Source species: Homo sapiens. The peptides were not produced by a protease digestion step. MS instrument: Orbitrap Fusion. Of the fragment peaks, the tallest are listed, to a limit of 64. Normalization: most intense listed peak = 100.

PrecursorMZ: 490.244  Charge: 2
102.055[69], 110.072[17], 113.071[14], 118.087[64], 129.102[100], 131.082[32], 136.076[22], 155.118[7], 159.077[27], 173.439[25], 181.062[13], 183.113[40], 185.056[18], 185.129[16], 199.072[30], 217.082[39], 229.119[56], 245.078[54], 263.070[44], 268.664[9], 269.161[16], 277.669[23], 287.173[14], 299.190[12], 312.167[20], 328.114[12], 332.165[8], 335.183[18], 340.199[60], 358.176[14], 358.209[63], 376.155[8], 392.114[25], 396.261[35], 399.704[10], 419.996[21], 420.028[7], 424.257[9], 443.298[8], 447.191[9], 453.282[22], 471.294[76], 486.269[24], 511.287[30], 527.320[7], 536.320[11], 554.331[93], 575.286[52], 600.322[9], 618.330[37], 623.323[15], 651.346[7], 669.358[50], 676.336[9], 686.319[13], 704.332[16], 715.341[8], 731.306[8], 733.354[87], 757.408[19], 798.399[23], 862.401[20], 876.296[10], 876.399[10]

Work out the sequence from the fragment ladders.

For precursor m/z 490.244 and charge 2+: neutral mass 978.473 Da.

The b-ion series, read from the N-terminus, with a start of 1.007 (one proton):
b2 159.077: +158.070 = a mass that would fit A + S, or G + T
b3 287.173: +128.096 = K
b4 358.209: +71.036 = A
b5 471.294: +113.085 = L/I
b6 618.330: +147.036 = M(+15.99)
b7 733.354: +115.024 = D
b8 862.401: +129.047 = E
Interval from the last b ion to the full peptide (MH+ less H2O): 99.07 = V

Partial sequence: [158.070]KALM[Oxidation]DEV. I and L are not distinguished.

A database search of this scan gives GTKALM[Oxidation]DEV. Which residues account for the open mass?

158.070 = GT (calculated 158.069)
Calculated mass 978.469 Da; observed 978.473 Da.

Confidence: 99%
Interpreted peaks:
102.055  Imm-E
118.087  y1
131.082  a2
159.077  b2
229.119  y2-H2O
269.161  b3-H2O
287.173  b3
332.165  int. ALM[Oxidation]
340.199  b4-H2O
358.176  b7-H2O++
358.209  b4
376.155  int. LM[Oxidation]D
392.114  int. M[Oxidation]DE
443.298  a5
447.191  int. ALM[Oxidation]D
453.282  b5-H2O
471.294  b5
554.331  b6-CH4SO
600.322  b6-H2O
618.330  b6
669.358  b7-CH4SO
715.341  b7-H2O
733.354  b7
757.408  y7-CH4SO
798.399  b8-CH4SO
862.401  b8